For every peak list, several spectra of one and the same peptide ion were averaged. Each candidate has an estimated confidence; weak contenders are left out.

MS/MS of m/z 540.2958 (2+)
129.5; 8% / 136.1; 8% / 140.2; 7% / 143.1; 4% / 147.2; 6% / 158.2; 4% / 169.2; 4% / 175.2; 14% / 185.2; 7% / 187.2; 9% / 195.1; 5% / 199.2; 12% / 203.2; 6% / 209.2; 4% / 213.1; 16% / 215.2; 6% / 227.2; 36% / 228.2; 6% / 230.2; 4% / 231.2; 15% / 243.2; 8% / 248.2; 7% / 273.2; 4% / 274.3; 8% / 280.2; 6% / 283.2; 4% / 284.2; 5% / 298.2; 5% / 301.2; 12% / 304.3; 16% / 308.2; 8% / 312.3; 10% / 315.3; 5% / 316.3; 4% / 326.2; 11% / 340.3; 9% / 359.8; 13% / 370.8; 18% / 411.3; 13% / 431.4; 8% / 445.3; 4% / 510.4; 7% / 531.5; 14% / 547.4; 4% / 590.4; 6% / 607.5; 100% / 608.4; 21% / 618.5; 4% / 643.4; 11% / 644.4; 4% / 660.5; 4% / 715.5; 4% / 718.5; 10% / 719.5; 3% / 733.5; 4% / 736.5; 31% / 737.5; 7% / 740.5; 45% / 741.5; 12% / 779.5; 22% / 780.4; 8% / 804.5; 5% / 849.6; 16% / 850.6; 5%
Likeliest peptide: ETIEPVHVR
Assignment confidence: 99%
Modifications: none; Elemental formula: C47H78N14O15; Theoretical neutral mass: 1078.5771 Da; Order taken from the database: E1-T2
What each peak is: 175.2: y1, 274.3: y2, 411.3: y3, 510.4: y4, 607.5: y5, 304.3: y5(2+), 736.5: y6, 849.6: y7, 231.2: b2, 158.2: y1-17, 590.4: y5-17, 718.5: y6-18, 359.8: y6-18(2+), 213.1: b2-18, 326.2: b3-18, 203.2: a2, 445.3: a4, 531.5: p-18(2+), 608.4: y5 13C, 737.5: y6 13C, 850.6: y7 13C

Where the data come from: The specimen is from Zea mays. Ions fragmented via HCD. Expect fragment mass errors of up to 0.5 m/z.